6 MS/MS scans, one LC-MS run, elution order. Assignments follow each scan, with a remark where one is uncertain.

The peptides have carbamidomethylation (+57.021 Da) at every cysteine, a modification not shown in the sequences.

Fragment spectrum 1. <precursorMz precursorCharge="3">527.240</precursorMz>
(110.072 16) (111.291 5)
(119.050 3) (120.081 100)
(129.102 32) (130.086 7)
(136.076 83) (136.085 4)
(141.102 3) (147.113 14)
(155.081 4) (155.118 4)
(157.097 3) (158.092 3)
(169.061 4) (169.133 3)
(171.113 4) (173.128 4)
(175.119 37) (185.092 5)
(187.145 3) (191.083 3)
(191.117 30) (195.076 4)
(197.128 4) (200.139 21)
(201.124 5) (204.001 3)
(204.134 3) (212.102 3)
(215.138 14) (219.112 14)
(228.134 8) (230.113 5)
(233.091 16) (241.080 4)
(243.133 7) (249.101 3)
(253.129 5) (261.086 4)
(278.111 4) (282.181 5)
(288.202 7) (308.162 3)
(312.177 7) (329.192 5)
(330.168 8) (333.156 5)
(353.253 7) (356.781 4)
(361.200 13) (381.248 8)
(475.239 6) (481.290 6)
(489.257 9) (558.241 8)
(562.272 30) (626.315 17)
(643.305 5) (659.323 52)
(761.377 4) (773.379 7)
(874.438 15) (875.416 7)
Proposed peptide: FAN[+0.9840]IEEDTPSYHR (0.65); alternatively FANIEEDTPSYHR isolated at M+1 (0.35)
Precursor neutral mass: 1578.698 Da
Annotated peaks for the first candidate:
ion	m/z
y(1) +R	175.119
y(2) +H	312.177
y(3) +Y	475.239
y(4) +S	562.272
y(5) +P	659.323
y(5)++	330.168
b(2) +FA	219.112
y(1)-NH3	158.092
y(9)-H2O++	558.241
a(2)	191.117
PS-CO internal	157.097
PS internal	185.092
IE-CO internal	215.138
IE internal	243.133
imm(H)	110.072
imm(F)	120.081
imm(Y)	136.076

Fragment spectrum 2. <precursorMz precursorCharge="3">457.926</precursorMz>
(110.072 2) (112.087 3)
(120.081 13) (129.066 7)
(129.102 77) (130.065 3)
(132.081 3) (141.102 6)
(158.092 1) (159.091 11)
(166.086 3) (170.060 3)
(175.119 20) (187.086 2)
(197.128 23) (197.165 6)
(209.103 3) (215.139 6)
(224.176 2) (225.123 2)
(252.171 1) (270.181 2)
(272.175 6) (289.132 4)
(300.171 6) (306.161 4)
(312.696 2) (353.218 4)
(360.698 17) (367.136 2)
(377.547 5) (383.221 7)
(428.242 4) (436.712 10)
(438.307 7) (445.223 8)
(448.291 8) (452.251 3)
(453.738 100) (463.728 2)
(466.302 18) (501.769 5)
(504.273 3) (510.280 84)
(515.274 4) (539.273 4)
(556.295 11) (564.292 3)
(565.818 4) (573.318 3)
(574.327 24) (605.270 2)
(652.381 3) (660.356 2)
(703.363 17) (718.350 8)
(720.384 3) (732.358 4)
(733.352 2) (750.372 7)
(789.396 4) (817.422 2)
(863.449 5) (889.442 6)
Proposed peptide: [-17.0265]-QIKIWFQNRR (0.99)
Precursor neutral mass: 1370.756 Da
Annotated peaks:
ion	m/z
y(1) +R	175.119
y(4) +QNR	573.318
y(5) +F	720.384
y(5)++	360.698
y(6)++ +W	453.738
y(7)++ +I	510.280
y(8)++ +K	574.327
y(8)+++	383.221
b(2) +[-17.0265]-QI	225.123
b(3) +K	353.218
b(4) +I	466.302
b(5) +W	652.381
y(1)-NH3	158.092
y(4)-NH3	556.295
y(5)-NH3	703.363
y(6)-NH3	889.442
y(6)-NH3++	445.223
y(7)-NH3++	501.769
y(8)-NH3++	565.818
b(4)-H2O	448.291
a(2)	197.128
a(4)	438.307
prec-NH3+++	452.251
IW-CO internal	272.175
IW internal	300.171
imm(R-NH3)	112.087
imm(F)	120.081
imm(W)	159.091

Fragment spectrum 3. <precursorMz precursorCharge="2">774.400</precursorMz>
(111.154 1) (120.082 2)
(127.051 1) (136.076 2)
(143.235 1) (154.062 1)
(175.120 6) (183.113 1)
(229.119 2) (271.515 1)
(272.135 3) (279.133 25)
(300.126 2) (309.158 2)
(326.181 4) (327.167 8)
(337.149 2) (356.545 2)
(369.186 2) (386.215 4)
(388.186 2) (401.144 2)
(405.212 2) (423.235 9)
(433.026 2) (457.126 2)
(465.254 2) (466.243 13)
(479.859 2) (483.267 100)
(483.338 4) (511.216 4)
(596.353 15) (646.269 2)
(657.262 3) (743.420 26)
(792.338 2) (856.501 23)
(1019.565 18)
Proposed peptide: LDGNQYLFLPPNR isolated at M+1 (0.50); alternatively LDGNQ[+0.9840]YLFLPPNR (0.20); alternatively LDGN[+0.9840]QYLFLPPNR (0.15)
Precursor neutral mass: 1546.785 Da (M+1 peak)
Annotated peaks for the first candidate:
ion	m/z
y(1) +R	175.120
y(3) +PN	386.215
y(4) +P	483.267
y(5) +L	596.353
y(6) +F	743.420
y(7) +L	856.501
y(8) +Y	1019.565
b(2) +LD	229.119
y(2)-NH3	272.135
y(3)-NH3	369.186
y(4)-H2O	465.254
y(4)-NH3	466.243
b(5)-NH3	511.216
PPN internal	309.158
QYL internal	405.212
imm(F)	120.082
imm(Y)	136.076

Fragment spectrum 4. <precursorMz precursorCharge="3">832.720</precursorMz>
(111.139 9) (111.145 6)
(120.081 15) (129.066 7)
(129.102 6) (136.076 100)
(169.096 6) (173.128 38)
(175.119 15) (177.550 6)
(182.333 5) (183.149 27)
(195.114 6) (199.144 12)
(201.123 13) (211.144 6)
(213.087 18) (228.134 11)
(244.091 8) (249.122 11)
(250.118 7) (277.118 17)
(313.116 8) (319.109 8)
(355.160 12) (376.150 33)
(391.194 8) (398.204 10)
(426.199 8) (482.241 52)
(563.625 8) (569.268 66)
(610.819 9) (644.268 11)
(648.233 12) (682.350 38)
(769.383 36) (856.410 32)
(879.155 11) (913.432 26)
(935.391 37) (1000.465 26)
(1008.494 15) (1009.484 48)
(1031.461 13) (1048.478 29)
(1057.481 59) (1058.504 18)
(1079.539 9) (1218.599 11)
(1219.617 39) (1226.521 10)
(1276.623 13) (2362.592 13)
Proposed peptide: YPNGPDYQLLNYGSGSSLSGSYR isolated at M+1 (0.90)
Precursor neutral mass: 2495.138 Da (M+1 peak)
Annotated peaks:
ion	m/z
y(1) +R	175.119
y(4) +GSY	482.241
y(5) +S	569.268
y(6) +L	682.350
y(7) +S	769.383
y(8) +S	856.410
y(9) +G	913.432
y(10) +S	1000.465
y(11) +G	1057.481
b(6)	644.268
b(8) +YQ	935.391
b(9) +L	1048.478
b(9)-NH3	1031.461
SL-CO internal	173.128
SL internal	201.123
PD internal	213.087
LN internal	228.134
PDY internal	376.150
imm(Y)	136.076

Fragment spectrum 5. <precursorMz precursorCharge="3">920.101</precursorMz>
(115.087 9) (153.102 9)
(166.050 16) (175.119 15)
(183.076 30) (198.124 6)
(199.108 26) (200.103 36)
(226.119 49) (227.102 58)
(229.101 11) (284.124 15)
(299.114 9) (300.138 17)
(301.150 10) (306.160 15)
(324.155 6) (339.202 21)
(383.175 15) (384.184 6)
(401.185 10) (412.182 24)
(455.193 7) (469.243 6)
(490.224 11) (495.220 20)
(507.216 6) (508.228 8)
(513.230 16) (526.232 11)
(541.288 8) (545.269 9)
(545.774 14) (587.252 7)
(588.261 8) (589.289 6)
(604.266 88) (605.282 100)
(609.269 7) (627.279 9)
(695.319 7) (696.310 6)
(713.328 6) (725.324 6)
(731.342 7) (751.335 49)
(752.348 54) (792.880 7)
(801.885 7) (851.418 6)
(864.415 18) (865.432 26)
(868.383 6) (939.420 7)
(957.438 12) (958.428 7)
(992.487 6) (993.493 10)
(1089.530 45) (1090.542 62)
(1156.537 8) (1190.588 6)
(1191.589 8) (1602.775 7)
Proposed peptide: AQPEPMATSTAAPEGQTPQIFPWM[+15.9949]R (0.90)
Precursor neutral mass: 2757.281 Da
Annotated peaks:
ion	m/z
y(1) +R	175.119
y(3) +WM[+15.9949]	508.228
y(4) +P	605.282
y(5) +F	752.348
y(6) +I	865.432
y(7) +Q	993.493
y(8) +P	1090.542
y(8)++	545.774
y(9) +T	1191.589
y(13)	1602.775
y(13)++	801.885
b(2) +AQ	200.103
b(7)	725.324
y(4)-CH4SO	541.288
y(4)-NH3	588.261
y(13)-H2O++	792.880
y(15)-NH3++	864.415
b(2)-NH3	183.076
PEG internal	284.124
PMA internal	300.138
PEP internal	324.155
PQI internal	339.202
GQTP internal	384.184
PMAT internal	401.185
PEGQ internal	412.182
PEPM internal	455.193
PEGQT internal	513.230
PEPMA internal	526.232
PEPMAT internal	627.279

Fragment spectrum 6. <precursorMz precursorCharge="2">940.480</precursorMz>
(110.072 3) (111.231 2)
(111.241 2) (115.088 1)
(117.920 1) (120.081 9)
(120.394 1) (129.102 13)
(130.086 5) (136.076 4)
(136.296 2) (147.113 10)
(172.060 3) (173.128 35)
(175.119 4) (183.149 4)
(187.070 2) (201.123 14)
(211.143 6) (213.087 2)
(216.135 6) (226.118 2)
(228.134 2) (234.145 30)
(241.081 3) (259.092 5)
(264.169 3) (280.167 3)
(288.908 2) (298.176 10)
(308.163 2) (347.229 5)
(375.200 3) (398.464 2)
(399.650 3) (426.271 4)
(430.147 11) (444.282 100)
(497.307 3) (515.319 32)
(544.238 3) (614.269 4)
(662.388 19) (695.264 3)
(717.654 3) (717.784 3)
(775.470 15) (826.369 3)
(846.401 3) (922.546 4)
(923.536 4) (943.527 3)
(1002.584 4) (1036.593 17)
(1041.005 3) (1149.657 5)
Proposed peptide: SLADDNNLNFLFAPLSK isolated at M+1 (0.60); alternatively SLADDN[+0.9840]NLNFLFAPLSK (0.15); alternatively SLADDNN[+0.9840]LNFLFAPLSK (0.15)
Precursor neutral mass: 1878.945 Da (M+1 peak)
Annotated peaks for the first candidate:
ion	m/z
y(1) +K	147.113
y(2) +S	234.145
y(3) +L	347.229
y(4) +P	444.282
y(5) +A	515.319
y(6) +F	662.388
y(7) +L	775.470
y(8) +F	922.546
y(10) +LN	1149.657
b(2) +SL	201.123
y(1)-H2O	129.102
y(1)-NH3	130.086
y(2)-H2O	216.135
y(4)-H2O	426.271
y(5)-H2O	497.307
a(2)	173.128
PL-CO internal	183.149
AD internal	187.070
PL internal	211.143
NL internal	228.134
PLS-H2O internal	280.167
PLS internal	298.176
LNF internal	375.200
imm(F)	120.081

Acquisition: The sample derives from Homo sapiens. The digesting enzyme was trypsin. Tandem mass spectra were obtained by HCD.